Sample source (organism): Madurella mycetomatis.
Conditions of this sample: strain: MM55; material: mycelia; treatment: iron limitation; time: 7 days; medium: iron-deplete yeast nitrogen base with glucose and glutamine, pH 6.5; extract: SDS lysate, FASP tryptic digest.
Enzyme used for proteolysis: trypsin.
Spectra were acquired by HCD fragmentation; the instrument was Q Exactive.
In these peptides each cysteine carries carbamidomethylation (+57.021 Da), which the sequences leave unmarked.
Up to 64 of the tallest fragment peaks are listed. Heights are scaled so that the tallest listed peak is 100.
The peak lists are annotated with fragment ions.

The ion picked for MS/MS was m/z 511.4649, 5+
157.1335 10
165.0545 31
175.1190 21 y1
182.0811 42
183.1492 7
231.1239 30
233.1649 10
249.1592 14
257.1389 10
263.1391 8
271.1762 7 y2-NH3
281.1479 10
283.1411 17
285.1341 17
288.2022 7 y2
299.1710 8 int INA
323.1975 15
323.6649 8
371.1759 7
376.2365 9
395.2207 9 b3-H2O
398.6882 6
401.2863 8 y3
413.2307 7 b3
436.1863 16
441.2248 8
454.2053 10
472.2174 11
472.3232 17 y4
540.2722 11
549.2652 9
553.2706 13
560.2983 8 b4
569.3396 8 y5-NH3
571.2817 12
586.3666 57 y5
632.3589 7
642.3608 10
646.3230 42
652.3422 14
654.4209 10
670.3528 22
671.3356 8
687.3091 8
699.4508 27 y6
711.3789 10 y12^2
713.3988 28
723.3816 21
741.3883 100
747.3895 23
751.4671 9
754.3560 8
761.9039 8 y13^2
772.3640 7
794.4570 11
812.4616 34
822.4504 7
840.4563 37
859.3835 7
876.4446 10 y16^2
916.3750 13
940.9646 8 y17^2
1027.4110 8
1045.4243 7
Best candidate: FKHFIEGGDTGNREEHINALIR - 99%
Mass error: -0.1 ppm
Protein: 60S ribosomal protein L7 (MMYC01_208150, A0A175VSZ5)
Residues: 232-253
Observed mass: 2552.288 Da
Residues the ladder does not order: F1-H3, G7-D9, G11-H16